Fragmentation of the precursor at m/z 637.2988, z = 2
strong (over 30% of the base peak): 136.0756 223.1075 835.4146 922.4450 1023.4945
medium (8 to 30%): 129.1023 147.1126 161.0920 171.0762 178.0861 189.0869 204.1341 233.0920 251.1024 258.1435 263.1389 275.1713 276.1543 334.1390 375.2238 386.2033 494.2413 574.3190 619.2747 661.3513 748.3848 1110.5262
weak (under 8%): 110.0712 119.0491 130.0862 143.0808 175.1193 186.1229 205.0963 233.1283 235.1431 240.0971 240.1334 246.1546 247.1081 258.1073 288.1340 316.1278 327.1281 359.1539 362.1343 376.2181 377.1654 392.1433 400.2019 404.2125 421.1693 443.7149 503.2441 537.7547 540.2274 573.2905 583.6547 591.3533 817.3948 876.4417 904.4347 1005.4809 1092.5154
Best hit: YSTSSSSGLT[+27.9949]AGK [very likely, 85%] / none of these [long shot, 15%]
Molecular formula: C52H84N14O23
Bonds covered: 11 of 12
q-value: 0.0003
Protein's organism: Mus musculus
Precursor neutral mass: 1272.583 Da
Peaks accounted for: 147.1126 y1, 204.1341 y2, 275.1713 y3, 404.2125 y4, 574.3190 y6, 661.3513 y7, 748.3848 y8, 835.4146 y9, 922.4450 y10, 1023.4945 y11, 1110.5262 y12, 251.1024 b2, 129.1023 y1-H2O, 130.0862 y1-NH3, 186.1229 y2-H2O, 258.1435 y3-NH3, 386.2033 y4-H2O, 904.4347 y10-H2O, 1005.4809 y11-H2O, 503.2441 y11-H2O²⁺, 1092.5154 y12-H2O, 233.0920 b2-H2O, 334.1390 b3-H2O, 421.1693 b4-H2O, 223.1075 a2, 161.0920 internal-ST-CO, 171.0762 internal-ST-H2O, 189.0869 internal-ST, 240.0971 internal-T[+27.9949]AG-H2O, 258.1073 internal-T[+27.9949]AG, 136.0756 Imm-Y

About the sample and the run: The sample was sourced from Mus musculus. Sample conditions: genotype: wild type; material: heart; extract: integral membrane fraction (carbonate-extracted); time: adult. Proteolytic enzyme: trypsin.